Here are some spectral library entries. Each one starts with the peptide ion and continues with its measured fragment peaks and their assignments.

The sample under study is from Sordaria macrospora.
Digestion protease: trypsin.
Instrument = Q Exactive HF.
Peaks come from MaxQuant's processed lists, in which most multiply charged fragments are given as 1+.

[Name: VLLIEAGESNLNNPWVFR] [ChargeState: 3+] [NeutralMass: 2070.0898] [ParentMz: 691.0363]
    Peak m/z         Int.   Annotation
--------------------------------------
     143.118            7
     147.113           19
     159.092           75   immonium W
     159.114            5
     169.098            5
     175.119           48           y1
     183.150           33
     185.165           87           a2
     187.071           16  GE internal
     187.088            6
     187.144            6
     199.109            4
     199.180           30 LL-CO internal
     211.110            5
     211.144           15
     213.160          100           b2
     215.139           17 IE-CO internal
     219.149            4
     227.176           19  LL internal
     228.135            9  NL internal
     229.119            6
     239.140           23
     243.134           17  IE internal
     249.099            5
     282.182            5
     305.080            5
     310.174           16
     322.188           38           y2
     326.245           51           b3
     356.219            7 LIE internal
     411.332            5
     421.257           22           y3
     441.187            6
     607.336            9           y4
     704.387           93           y5
     710.286           18
     746.443           12
     818.430           22           y6
     823.383            7
     932.472           30           y7
     956.573           15
    1547.392           14
Chance of being right: 99%